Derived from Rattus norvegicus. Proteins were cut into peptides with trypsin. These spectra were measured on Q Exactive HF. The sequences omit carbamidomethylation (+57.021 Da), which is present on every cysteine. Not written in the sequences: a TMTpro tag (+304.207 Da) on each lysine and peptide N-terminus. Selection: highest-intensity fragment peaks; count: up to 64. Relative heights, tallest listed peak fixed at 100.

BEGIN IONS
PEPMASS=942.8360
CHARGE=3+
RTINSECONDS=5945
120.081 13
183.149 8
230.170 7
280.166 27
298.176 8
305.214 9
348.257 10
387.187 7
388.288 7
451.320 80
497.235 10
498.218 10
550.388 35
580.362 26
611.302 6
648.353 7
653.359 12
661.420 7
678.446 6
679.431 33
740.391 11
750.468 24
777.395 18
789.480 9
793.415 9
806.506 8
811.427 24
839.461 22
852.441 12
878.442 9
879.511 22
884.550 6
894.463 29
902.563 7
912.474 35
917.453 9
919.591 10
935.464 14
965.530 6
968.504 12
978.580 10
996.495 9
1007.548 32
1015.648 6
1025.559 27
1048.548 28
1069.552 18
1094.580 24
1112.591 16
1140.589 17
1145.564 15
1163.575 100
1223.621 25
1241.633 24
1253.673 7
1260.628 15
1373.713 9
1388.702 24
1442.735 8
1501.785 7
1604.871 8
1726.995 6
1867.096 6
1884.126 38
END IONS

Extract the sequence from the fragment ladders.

The precursor m/z of 942.8360 at charge 3+ translates to a neutral mass of 2825.486 Da.

y series, read from the C-terminus, starting from water plus a proton (19.018):
y1 451.320: +432.302 = K(+304.21)
y2 580.362: +129.042 = E
y3 679.431: +99.069 = V
y4 839.461: +160.030 = C(+57.02)
y5 968.504: +129.043 = E
y6 1069.552: +101.048 = T
y7 1140.589: +71.037 = A
y8 1253.673: +113.084 = L/I
Step from the last y ion to MH+: 1572.82 = a gap (residues unknown)

b ions read from the N-terminal end; the starting point is a proton (1.007):
b? 648.353: +647.346 = a gap (residues unknown)
b? 777.395: +129.042 = E
b? 878.442: +101.047 = T
b? 935.464: +57.022 = G
b? 1048.548: +113.084 = L/I
b? 1163.575: +115.027 = D
b? 1260.628: +97.053 = P
b? 1373.713: +113.085 = L/I

Between the cleavages of b 1373.713 and y 1253.673, by the precursor mass: 200.11 = a gap that fits L/I + S, or T + V (order open)

From these steps alone: [647.346]ETGLDPL[200.11]LATECVEK. Leu and Ile weigh the same, so both are written L.

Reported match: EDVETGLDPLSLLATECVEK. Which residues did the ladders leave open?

The gap of 647.346 is (+304.21)-EDV, calculated 647.345.
The gap of 200.11 is SL, calculated 200.116.
Whole peptide: calculated 2825.487 Da, measured 2825.486.

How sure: firm
Assigned peaks:
451.320	y(1)
580.362	y(2)
679.431	y(3)
839.461	y(4)
968.504	y(5)
1069.552	y(6)
1140.589	y(7)
1253.673	y(8)
1025.559	y(16)^2+
648.353	b(3)
777.395	b(4)
878.442	b(5)
935.464	b(6)
1048.548	b(7)
1163.575	b(8)
1260.628	b(9)
1373.713	b(10)
661.420	y(3)-H2O
917.453	b(6)-H2O
1145.564	b(8)-H2O
1442.735	b(11)-H2O
280.166	int PLS-H2O
298.176	int PLS
387.187	int VETG
305.214	tag ion